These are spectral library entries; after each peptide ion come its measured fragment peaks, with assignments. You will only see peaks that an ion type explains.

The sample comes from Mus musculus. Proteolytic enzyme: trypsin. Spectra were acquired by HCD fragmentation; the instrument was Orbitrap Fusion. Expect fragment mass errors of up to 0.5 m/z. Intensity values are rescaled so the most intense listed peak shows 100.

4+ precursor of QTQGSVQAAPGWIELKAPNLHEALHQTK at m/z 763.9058
(728.5) 100 (y19+++)
(1091.9) 77 (y19++)
(159.1) 35 (immonium W)
(759.7) 34 (prec-H2O++++)
(752.2) 33 (y20+++)
(865.2) 28 (y15++)
(921.8) 25 (y16++)
(129.1) 23 (y1-H2O)
(945.6) 21 (y8-H2O)
(1043.4) 20 (y18++)
(341.2) 14 (b3-NH3)
(583.3) 13 (b6-H2O)
(398.2) 13 (b4-NH3)
(626.4) 13 (y5)
(1162.7) 13 (y21++)
(697.5) 12 (y6)
(1127.5) 12 (y20++)
(534.3) 10 (y14+++)
(1287.7) 10 (y11)
(230.2) 10 (b2 or y2-H2O)
(340.2) 8 (b3-H2O)
(482.3) 8 (y8++)
(213.2) 7 (b2-NH3)
Certainty: confident

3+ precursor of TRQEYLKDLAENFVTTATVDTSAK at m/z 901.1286
(994.5) 100 (y10)
(791.4) 68 (b6)
(1093.6) 54 (y11)
(995.6) 44 (y10 13C)
(792.5) 42 (y8)
(1094.6) 36 (y11 13C)
(893.5) 33 (y9)
(854.7) 30 (b14++)
(674.6) 25 (b11++)
(731.7) 25 (b12++)
(518.0) 22 (b8++)
(1240.6) 22 (y12)
(721.4) 19 (y7)
(678.4) 16 (b5)
(1148.8) 15 (b20++)
(1354.7) 15 (y13)
(406.3) 15 (y4)
(1241.7) 14 (y12 13C)
(574.6) 13 (b9++)
(1034.6) 13 (b8)
(521.3) 11 (y5)
(919.6) 11 (b7)
(515.3) 10 (b4)
(129.2) 10 (y1-H2O)
(955.7) 10 (b16++)
(620.4) 9 (y6)
(1355.7) 9 (y13 13C)
(201.2) 8 (y2-NH3)
(609.8) 8 (b10++)
(305.2) 7 (y3)
(1035.6) 7 (b8 13C)
(1347.7) 6 (b11)
(258.2) 6 (b2)
(1218.7) 6 (b10)
(1147.6) 6 (b9)
(660.3) 6 (b5-H2O)
(218.2) 5 (y2)
(136.1) 5 (immonium Y)
(147.1) 5 (y1)
(1348.7) 5 (b11 13C)
Certainty: confident

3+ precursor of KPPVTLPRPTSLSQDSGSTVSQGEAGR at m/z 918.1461
(875.9) 100 (y26+++)
(1264.5) 51 (y25++)
(912.4) 15 (prec-H2O+++)
(1059.3) 8 (y21++)
(1313.0) 8 (y26++)
(1166.4) 8 (y23++)
(226.2) 5 (b2)
(1135.6) 4 (y12)
(1215.9) 4 (y24++)
(704.4) 4 (y7)
(809.8) 4 (b15++)
(1115.8) 3 (y22++)
(1136.6) 3 (y12 13C)
(803.5) 2 (y8)
(208.2) 2 (b2-H2O)
(303.3) 2 (y3)
(705.5) 1 (y7 13C)
(175.2) 1 (y1)
Certainty: confident

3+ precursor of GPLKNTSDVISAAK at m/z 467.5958
(129.1) 100 (y1-H2O)
(376.2) 97 (y4)
(489.4) 93 (y5)
(813.5) 45 (b8)
(218.2) 39 (y2)
(703.5) 37 (y7)
(127.1) 36 (a2)
(147.1) 35 (y1)
(588.4) 34 (y6)
(155.1) 30 (b2)
(490.3) 27 (y5 13C)
(814.5) 26 (b8 13C)
(377.2) 26 (y4 13C)
(289.3) 25 (y3)
(704.4) 21 (y7 13C)
(272.2) 20 (y3-NH3)
(912.5) 20 (b9)
(396.2) 18 (b4)
(407.3) 18 (b8++)
(681.4) 17 (b7-NH3)
(567.5) 15 (y11++)
(594.4) 15 (b6-NH3)
(913.5) 15 (b9 13C)
(510.4) 12 (b5)
(398.4) 12 (b8-H2O++)
(589.3) 12 (y6 13C)
(790.4) 11 (y8)
(796.4) 10 (b8-NH3)
(682.5) 10 (b7-NH3 13C)
(1005.6) 9 (y10)
(1006.6) 7 (y10 13C)
(795.5) 6 (b8-H2O)
(988.6) 3 (y10-NH3)
Certainty: confident

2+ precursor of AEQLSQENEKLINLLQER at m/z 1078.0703
(1069.3) 100 (prec-H2O++)
(772.5) 65 (y6)
(978.3) 53 (y16++)
(329.2) 51 (b3)
(998.6) 50 (y8)
(885.6) 49 (y7)
(914.2) 40 (y15++)
(175.1) 39 (y1)
(1383.8) 33 (b12)
(1126.8) 32 (y9)
(1369.8) 30 (y11)
(1255.8) 27 (y10)
(999.6) 23 (y8 13C)
(545.3) 23 (y4)
(857.4) 22 (y14++)
(432.2) 21 (y3)
(201.1) 20 (b2)
(1270.7) 20 (b11)
(1127.9) 20 (y9 13C)
(773.3) 19 (y6 13C)
(658.4) 19 (y5)
(442.3) 18 (b4)
(1498.8) 15 (y12)
(1370.8) 15 (y11 13C)
(1384.7) 15 (b12 13C)
(529.2) 13 (b5)
(304.2) 12 (y2)
(414.2) 11 (y3-H2O or a4)
Certainty: confident